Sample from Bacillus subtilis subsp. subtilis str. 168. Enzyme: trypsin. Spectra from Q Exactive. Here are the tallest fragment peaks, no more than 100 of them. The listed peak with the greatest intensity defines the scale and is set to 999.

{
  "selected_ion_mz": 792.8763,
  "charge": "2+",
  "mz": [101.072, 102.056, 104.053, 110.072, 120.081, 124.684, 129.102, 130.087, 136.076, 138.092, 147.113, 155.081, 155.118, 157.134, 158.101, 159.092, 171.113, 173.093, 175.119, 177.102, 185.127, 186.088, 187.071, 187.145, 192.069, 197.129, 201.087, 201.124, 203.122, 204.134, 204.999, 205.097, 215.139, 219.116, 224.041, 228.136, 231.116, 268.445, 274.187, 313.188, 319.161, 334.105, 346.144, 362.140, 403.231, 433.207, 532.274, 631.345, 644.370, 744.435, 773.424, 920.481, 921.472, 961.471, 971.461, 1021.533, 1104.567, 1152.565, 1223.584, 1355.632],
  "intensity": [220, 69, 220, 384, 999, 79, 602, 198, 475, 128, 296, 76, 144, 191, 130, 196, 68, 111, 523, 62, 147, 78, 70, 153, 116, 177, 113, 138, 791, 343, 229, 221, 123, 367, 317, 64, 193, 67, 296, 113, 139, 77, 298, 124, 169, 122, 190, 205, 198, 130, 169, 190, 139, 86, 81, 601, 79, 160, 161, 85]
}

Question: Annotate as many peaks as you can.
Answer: {"y1 +R": 175.119, "y2 +V": 274.187, "y3 +E": 403.231, "y5 +QI": 644.370, "y6 +E": 773.424, "y7 +F": 920.481, "y8 +T": 1021.533, "b2 +MV": 231.116, "b3 +D": 346.144, "y9-CH4SO": 1104.567, "a2": 203.122, "internal DAM(ox)": 334.105, "imm. Q": 101.072, "imm. E": 102.056, "imm. M": 104.053, "imm. F": 120.081}

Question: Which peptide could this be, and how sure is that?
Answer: MVDAM(ox)TFEQIEVR, fairly confident; M(ox)VDAMTFEQIEVR, doubtful

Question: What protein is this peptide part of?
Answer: NAD kinase 2 (nadK2, O34934), residues 93 to 105.

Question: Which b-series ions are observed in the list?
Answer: b2 and b3.